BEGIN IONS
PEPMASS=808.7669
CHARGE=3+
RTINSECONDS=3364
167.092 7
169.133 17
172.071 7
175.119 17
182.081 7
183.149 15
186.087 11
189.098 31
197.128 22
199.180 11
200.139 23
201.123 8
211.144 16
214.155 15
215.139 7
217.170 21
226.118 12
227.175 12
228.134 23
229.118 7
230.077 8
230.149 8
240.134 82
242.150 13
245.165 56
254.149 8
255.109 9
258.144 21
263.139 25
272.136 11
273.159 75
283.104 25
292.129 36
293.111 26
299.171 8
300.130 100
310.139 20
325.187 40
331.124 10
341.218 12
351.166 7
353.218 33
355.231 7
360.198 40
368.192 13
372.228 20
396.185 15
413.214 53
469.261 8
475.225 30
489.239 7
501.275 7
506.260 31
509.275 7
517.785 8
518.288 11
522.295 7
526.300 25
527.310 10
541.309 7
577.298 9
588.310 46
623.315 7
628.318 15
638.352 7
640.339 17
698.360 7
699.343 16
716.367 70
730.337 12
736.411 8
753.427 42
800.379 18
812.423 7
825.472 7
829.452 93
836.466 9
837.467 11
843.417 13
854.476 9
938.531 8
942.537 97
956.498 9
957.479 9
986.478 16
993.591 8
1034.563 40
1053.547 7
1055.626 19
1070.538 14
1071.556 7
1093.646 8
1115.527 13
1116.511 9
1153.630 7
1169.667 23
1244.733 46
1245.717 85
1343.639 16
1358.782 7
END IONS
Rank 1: [Carbamidomethyl]-NQILNLTTDNANILLQIDNAR (70%)
Observed mass: 2423.279 Da
Peaks accounted for: b2 at 300.130, y8 at 942.537, y7 at 829.452, y6 at 716.367, b3 at 413.214, y5 at 588.310, b6 at 753.427, y3 at 360.198, y4 at 475.225, b2-NH3 at 283.104, b4 at 526.300, y10 at 1169.667, y9 at 1055.626, b5 at 640.339, y1 at 175.119, y6-NH3 at 699.343, b3-NH3 at 396.185, b9 at 1070.538, int(ILN) at 341.218, a2 at 272.136, int(TDN) at 331.124, b7 at 854.476, b7-H2O at 836.466, int(ANI) at 299.171, b1 at 172.071, y6-H2O at 698.360, b5-NH3 at 623.315, y7-NH3 at 812.423, b4-NH3 at 509.275, int(QIL) at 355.231

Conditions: Sample conditions: material: lung. Proteolysis was carried out with trypsin. Note that fragmentation was by HCD.